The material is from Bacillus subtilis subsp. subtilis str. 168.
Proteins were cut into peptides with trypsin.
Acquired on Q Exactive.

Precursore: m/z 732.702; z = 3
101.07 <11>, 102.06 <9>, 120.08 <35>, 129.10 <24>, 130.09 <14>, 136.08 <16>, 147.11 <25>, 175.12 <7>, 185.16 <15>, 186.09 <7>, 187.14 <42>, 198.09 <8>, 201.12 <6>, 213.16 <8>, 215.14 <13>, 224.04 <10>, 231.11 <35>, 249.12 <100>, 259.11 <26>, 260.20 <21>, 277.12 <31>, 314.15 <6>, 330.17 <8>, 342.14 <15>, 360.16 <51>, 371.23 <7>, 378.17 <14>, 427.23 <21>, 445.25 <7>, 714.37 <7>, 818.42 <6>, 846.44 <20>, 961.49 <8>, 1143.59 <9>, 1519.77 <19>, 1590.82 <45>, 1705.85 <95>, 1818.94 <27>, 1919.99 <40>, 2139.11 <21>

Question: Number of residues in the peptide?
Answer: 19 residues in total.

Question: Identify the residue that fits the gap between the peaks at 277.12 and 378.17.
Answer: The gap comes to 101.05. The residue that fits is threonine (T), residue mass 101.05.

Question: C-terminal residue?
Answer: Lysine (K).

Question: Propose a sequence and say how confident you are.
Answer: EFTIDAGRYPSINTNEQLK - firm

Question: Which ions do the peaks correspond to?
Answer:
| m/z | ion |
|---|---|
| 101.07 | imm(Q) |
| 102.06 | a1 |
| 120.08 | imm(F) |
| 129.10 | y1-H2O |
| 130.09 | y1-NH3 |
| 136.08 | imm(Y) |
| 147.11 | y1 |
| 187.14 | internal-TI-CO |
| 201.12 | internal-SI |
| 215.14 | internal-TI |
| 249.12 | a2 |
| 259.11 | b2-H2O |
| 260.20 | y2 |
| 277.12 | b2 |
| 330.17 | internal-TID |
| 360.16 | b3-H2O |
| 371.23 | y3-NH3 |
| 378.17 | b3 |
| 714.37 | y6-H2O |
| 846.44 | y7 |
| 1143.59 | y10 |
| 1519.77 | y13 |
| 1590.82 | y14 |
| 1705.85 | y15 |
| 1818.94 | y16 |
| 1919.99 | y17 |

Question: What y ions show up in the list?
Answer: y1, y2, y7, y10, y13, y14, y15, y16 and y17.

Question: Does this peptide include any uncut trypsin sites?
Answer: 1; cleavage was missed after R8.

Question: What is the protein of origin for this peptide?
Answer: SPbeta prophage-derived uncharacterized protein YokK (yokK, O31996), residues 12 to 30.

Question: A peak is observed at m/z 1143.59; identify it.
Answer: Ion y10 is the peak at m/z 1143.59: the last 10 residues (PSINTNEQLK), charge 1+.